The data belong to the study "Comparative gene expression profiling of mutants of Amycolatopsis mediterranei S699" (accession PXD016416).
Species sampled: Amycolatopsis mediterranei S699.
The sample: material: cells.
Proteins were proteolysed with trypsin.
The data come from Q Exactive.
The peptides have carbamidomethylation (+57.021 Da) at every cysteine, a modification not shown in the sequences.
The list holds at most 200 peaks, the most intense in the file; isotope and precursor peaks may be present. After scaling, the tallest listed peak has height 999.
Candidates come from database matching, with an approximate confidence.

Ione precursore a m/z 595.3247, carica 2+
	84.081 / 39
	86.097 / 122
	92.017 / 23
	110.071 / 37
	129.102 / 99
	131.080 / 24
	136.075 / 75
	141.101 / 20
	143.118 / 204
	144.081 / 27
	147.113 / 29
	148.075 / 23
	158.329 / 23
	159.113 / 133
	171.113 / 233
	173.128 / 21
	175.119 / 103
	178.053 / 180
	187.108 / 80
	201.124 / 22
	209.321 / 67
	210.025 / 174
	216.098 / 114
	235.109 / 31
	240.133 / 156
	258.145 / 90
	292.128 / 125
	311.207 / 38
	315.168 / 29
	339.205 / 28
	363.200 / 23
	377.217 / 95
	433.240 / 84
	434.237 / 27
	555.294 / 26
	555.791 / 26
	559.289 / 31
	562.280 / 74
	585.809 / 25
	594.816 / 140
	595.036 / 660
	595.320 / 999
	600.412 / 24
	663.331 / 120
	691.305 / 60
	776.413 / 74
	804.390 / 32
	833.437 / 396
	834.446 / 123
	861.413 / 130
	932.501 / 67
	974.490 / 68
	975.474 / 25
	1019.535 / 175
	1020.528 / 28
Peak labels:
  84.08 immonium K-NH3
  86.10 immonium L/I
  129.10 y1-H2O
  143.12 a2
  147.11 y1
  159.11 int. SV-CO
  171.11 b2
  187.11 int. SV
  201.12 y2-NH3
  216.10 int. SQ
  240.13 b3-H2O
  258.15 b3
  315.17 int. ASVG
  339.21 b4-H2O
  433.24 y4
  562.28 y5
  595.32 parent++
  663.33 y6
  776.41 y7
  833.44 y8
  834.45 y8 isotope
  932.50 y9
  1019.54 y10
Leading candidate: VASVGLTESQAK
P(correct): 99%
Could also be: nothing close
PTMs: none
Chemical formula: C50H88N14O19
Calculated mass: 1188.6350 Da
Precursor error: -0.1 ppm
Matched intensity: 59%
Bonds covered: 8 of 11
Source protein: Dihydrolipoyl dehydrogenase (RAM_11050, A0A9R0NU49)
Protein positions: 347-358
Protein's organism: Amycolatopsis mediterranei
Measured neutral mass: 1188.635 Da
Peptide ends: one end was not made by the enzyme
Residues the ladder does not order: V1-A2, S9-A11